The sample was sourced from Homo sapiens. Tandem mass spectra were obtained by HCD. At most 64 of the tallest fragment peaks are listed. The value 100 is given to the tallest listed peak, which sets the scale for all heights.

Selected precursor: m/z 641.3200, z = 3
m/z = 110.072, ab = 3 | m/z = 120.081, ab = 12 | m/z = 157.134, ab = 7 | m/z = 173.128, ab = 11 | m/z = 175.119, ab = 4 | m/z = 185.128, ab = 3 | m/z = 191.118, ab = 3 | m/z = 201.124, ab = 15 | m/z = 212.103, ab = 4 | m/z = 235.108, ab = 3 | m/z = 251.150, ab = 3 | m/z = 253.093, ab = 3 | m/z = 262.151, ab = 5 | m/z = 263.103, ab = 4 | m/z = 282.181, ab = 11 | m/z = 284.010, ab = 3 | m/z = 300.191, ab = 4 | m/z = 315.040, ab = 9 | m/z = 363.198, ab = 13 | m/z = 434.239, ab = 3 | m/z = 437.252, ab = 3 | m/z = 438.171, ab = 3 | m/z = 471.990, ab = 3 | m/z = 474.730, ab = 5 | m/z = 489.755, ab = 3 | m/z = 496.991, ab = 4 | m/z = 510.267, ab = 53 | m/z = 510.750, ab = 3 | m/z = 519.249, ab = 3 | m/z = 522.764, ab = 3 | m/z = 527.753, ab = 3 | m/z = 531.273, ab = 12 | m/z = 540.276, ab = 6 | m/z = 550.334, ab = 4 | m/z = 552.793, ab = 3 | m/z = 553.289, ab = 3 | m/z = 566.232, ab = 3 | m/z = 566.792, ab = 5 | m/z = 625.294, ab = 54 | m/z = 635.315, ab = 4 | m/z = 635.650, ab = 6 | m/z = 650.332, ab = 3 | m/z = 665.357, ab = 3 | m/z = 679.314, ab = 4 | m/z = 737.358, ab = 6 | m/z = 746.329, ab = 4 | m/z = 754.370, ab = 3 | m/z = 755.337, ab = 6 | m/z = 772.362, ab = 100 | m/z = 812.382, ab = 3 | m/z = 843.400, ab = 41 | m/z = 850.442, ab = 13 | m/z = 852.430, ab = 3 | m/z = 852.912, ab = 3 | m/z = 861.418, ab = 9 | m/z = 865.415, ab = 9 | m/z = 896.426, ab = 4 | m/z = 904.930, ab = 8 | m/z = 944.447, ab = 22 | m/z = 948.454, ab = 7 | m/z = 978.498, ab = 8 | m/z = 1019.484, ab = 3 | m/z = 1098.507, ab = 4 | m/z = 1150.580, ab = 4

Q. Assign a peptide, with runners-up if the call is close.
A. ISVIHDGQQTAFDFTSR (prob. 99%)

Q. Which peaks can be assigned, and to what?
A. 110.07 is imm. H, 120.08 is imm. F, 173.13 is a2, 175.12 is y1, 201.12 is b2, 235.11 is internal FD-CO, 251.15 is internal IH, 253.09 is internal HD, 262.15 is y2, 263.10 is internal FD, 282.18 is b3-H2O, 300.19 is b3, 363.20 is y3, 437.25 is internal SVIH, 438.17 is internal HDGQ, 489.76 is b9^2, 510.27 is y4, 527.75 is y9-H2O^2, 531.27 is b10-H2O^2, 540.28 is b10^2, 550.33 is b5, 566.79 is b11-H2O^2, 625.29 is y5, 635.32 is precursor-H2O^3, 635.65 is precursor-NH3^3, 665.36 is b6, 746.33 is y13-H2O^2, 755.34 is y13^2, 772.36 is y6, 843.40 is y7, 850.44 is b8, 852.91 is y15-NH3^2, 861.42 is y15^2, 865.42 is b16-H2O^2, 896.43 is y16-NH3^2, 904.93 is y16^2, 944.45 is y8, 978.50 is b9, 1150.58 is b11

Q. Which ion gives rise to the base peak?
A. m/z 772.362 is assigned as y6, that is, the last 6 residues (FDFTSR), charge 1+.

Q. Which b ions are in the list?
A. b2, b3, b5, b6, b8, b9, b10 and b11.